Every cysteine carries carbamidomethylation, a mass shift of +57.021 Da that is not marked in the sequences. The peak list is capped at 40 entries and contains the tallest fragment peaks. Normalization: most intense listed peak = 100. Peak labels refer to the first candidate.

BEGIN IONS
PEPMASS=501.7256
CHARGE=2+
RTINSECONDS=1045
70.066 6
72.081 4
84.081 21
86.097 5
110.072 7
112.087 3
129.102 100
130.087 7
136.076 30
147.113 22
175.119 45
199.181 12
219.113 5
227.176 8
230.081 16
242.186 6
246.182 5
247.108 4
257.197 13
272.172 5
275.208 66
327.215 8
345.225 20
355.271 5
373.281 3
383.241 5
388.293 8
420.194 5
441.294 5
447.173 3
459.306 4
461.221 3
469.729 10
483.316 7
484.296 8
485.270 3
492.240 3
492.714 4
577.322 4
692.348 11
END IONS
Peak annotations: 147.113 y1; 246.182 y2; 383.241 y3; 577.322 y5; 692.348 y6; 420.194 y7++; 129.102 y1-H2O; 130.087 y1-NH3; 247.108 b2-CH4SO; 469.729 precursor-CH4SO++; 447.173 DGHH internal; 72.081 V immonium; 84.081 K-NH3 immonium; 110.072 H immonium; 136.076 Y immonium
Potential peptides: {"YM[Oxidation]DGHHVK": 0.99}
Molecular formula: C43H63N13O13S
Share of listed intensity explained: 47%
Backbone bonds with an ion: 6 of 7
From protein: Mitochondrial import inner membrane translocase subunit TIM50 (TIMM50, Q3ZCQ8)
Residues: 225-232
Taxon: Homo sapiens
Neutral mass: 1001.437 Da
Order not fixed by the main ion series: G4-H5

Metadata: This one is from Homo sapiens. Experimental condition: material: cells; extract: anti-Flag immunoprecipitation. Enzymatic digestion was performed using trypsin. Instrument and fragmentation method: Q Exactive HF, HCD.